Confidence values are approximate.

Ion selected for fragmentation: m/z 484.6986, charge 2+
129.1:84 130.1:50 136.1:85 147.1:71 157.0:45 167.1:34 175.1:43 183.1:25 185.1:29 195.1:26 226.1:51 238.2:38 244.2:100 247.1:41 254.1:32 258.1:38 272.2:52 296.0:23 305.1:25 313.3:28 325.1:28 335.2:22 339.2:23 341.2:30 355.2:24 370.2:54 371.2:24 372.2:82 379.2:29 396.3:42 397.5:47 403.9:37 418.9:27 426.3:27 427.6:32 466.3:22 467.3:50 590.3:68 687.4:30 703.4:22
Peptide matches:
  NPS[Phospho]PGMSAK (firm, 98%)
Monoisotopic mass: 967.3834 Da; Bonds covered: 4 of 8; From protein: 1-phosphatidylinositol 4,5-bisphosphate phosphodiesterase epsilon-1 (Plce1, Q8K4S1); Protein positions: 1055-1063; Observed mass: 967.383 Da; Order taken from the database: N1-S3, G5-M6, S7-A8
Peak labels:
y1: 147.1
y3: 305.1
y5++: 247.1
y6: 590.3
y6++: 296.0
y1-H2O: 129.1
b2-NH3: 195.1
b3 or y7++: 379.2

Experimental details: The sample was sourced from Mus musculus. Measured on Orbitrap Fusion Lumos. MS2 resolution: low (0.5 m/z tolerance).